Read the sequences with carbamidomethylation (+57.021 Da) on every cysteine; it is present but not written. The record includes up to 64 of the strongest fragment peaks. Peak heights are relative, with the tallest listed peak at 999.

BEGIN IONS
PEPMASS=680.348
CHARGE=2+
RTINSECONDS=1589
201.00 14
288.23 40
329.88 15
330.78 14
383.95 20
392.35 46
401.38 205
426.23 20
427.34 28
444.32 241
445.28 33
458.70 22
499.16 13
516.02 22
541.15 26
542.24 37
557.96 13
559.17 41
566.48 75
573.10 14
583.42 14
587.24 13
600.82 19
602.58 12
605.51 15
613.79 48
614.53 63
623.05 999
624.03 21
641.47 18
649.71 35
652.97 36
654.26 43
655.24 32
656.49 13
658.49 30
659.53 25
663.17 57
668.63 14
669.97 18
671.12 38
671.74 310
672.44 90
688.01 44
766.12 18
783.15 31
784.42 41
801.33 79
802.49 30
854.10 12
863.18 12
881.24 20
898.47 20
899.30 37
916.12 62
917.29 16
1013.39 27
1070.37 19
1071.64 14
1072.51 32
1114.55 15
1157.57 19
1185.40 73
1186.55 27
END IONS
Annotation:
- 288.23: y2
- 401.38: y6++
- 444.32: y3
- 445.28: y3 iso1
- 623.05: y10++
- 654.26: y5-H2O
- 671.74: parent-H2O++
- 672.44: y5
- 688.01: b6
- 1013.39: y8-NH3
- 1072.51: b9
- 1185.40: b10
- 1186.55: b10 iso1
Peptide matches: {"DLTNDELDRIR": 0.99}
Share of listed intensity explained: 61%
Bonds covered: 6 of 10
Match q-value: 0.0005
Precursor neutral mass: 1358.681 Da
Residues the ladder does not order: L2-D5, L7-D8

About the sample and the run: This one is from Trichococcus patagoniensis. The sample: strain: DSM 18806T; material: cells; treatment: growth at 30 °C; extract: French press lysate, in-gel tryptic digest; fraction: gel slice d. The peptides come from proteins digested with trypsin. Instrument: LTQ Orbitrap, CID. The fragment scans are low resolution (about ±0.5 m/z).